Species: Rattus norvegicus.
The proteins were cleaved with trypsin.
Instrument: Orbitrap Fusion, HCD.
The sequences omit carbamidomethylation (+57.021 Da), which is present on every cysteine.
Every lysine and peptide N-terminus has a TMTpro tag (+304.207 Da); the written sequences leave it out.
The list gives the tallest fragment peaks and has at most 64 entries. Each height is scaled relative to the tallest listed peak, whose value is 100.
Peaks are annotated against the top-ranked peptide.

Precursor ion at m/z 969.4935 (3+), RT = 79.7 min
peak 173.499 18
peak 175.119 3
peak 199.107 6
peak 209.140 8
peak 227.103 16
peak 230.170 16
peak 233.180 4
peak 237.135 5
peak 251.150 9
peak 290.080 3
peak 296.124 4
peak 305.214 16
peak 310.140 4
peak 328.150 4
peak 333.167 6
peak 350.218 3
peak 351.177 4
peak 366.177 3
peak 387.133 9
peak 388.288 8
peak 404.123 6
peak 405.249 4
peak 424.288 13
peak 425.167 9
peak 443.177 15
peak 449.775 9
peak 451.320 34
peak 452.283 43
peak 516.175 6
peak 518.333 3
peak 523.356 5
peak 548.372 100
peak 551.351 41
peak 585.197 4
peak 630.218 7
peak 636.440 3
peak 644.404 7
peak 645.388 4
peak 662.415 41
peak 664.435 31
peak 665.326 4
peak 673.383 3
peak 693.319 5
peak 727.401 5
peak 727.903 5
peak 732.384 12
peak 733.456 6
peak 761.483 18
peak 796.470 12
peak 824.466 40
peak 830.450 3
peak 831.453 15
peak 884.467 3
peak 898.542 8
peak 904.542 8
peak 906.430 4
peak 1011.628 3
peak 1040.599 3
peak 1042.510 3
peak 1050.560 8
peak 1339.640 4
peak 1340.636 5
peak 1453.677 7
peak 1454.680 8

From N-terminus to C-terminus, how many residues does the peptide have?
Its length is 19 residues.

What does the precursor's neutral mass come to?
The m/z less the proton mass (1.00728), all multiplied by 3, is 2905.459 Da.

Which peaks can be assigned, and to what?
y1 +K: 451.32
y2 +P: 548.37
y3 +N: 662.42
y4 +V: 761.48
y5 +H: 898.54
y5^2: 449.78
y6 +L: 1011.63
y10^2: 727.40
b1 +F: 452.28
b2 +V: 551.35
b3 +L: 664.44
b4 +C: 824.47
b6 +PE: 1050.56
b8 +CE: 1339.64
b9 +N: 1453.68
y3-H2O: 644.40
y3-NH3: 645.39
a1: 424.29
a2: 523.36
a3: 636.44
a4: 796.47
internal PE-CO: 199.11
internal HV-CO: 209.14
internal PE: 227.10
internal HV: 237.14
internal LH: 251.15
internal EC: 290.08
internal PET-H2O: 310.14
internal PET: 328.15
internal LHV: 350.22
internal HVN: 351.18
internal DLH: 366.18
internal CPE: 387.13
internal CEN: 404.12
internal PETD: 443.18
internal PECE: 516.18
internal PECEN: 630.22
internal PETDLH: 693.32
cleaved tag: 305.21
y10^2 iso1: 727.90
b8 iso1: 1340.64
b9 iso1: 1454.68

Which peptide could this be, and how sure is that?
FVLCPECENPETDLHVNPK
Posterior probability: 99%
Competing matches: none found

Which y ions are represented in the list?
y1, y2, y3, y4, y5, y6 and y10.

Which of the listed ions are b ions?
b1, b2, b3, b4, b6, b8 and b9.